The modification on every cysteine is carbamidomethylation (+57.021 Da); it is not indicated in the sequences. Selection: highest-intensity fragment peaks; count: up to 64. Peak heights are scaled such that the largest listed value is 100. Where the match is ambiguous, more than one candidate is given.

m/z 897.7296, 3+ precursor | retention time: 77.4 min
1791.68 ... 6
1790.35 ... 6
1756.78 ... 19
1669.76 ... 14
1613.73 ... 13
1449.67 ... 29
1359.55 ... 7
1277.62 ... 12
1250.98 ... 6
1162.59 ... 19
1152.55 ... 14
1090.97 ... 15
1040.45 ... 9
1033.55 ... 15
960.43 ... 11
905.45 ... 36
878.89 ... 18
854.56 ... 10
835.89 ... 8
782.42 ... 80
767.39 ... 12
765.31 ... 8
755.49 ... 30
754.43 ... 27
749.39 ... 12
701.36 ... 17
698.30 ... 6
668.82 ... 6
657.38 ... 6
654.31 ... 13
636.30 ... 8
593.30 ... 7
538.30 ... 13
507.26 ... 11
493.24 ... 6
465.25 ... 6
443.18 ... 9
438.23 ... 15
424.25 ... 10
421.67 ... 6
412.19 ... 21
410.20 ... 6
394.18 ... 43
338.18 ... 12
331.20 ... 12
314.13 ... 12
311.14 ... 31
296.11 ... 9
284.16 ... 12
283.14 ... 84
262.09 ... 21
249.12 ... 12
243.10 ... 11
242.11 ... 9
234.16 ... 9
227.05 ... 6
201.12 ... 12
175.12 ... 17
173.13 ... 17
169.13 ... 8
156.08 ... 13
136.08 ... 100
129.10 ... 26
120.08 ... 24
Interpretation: YFTVTCYSGYGDDEKGFYTVYR
Confidence in the match: 99%
PTMs: only the fixed ones; Bond coverage: 16 of 21; Protein: DnaJ homolog subfamily C member 21 (DNAJC21, Q5F1R6); Protein positions: 91-112; Taxon: Homo sapiens; Precursor neutral mass: 2690.167 Da; Residues the ladder does not order: Y1-F2, G9-Y10, G11-D12, G16-F17, T19-V20
Assignments:
- y1 +R, 175.12
- y2 +Y, 338.18
- y4 +TV, 538.30
- y5 +Y, 701.36
- y7 +GF, 905.45
- y8 +K, 1033.55
- y9 +E, 1162.59
- y10 +D, 1277.62
- y12 +GD, 1449.67
- y14 +GY, 1669.76
- y15 +S, 1756.78
- y15^2+, 878.89
- y16^2+ +Y, 960.43
- y17^2+ +C, 1040.45
- y18^2+ +T, 1090.97
- b2 +YF, 311.14
- b3 +T, 412.19
- b3-18, 394.18
- b4-18, 493.24
- a2, 283.14
- int(TV-28), 173.13
- int(TV), 201.12
- int(FT), 249.12
- int(TC), 262.09
- Imm-F, 120.08
- Imm-Y, 136.08

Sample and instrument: Taxonomy: Homo sapiens. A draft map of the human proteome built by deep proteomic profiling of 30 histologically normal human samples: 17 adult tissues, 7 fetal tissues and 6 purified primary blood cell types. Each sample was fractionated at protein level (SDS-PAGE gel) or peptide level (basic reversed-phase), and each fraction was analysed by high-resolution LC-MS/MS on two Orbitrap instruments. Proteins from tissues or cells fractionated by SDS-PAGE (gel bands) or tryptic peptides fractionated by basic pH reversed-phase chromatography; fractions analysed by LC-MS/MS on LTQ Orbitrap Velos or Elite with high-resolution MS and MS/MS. Sample conditions: clinical group: histologically normal; time: fetal; material: heart; extract: basic reversed-phase peptide fractionation; method: basic reversed-phase fractionation, LTQ Orbitrap Elite; fraction: 24. Proteins were subjected to digestion with trypsin. Fragmentation type: HCD.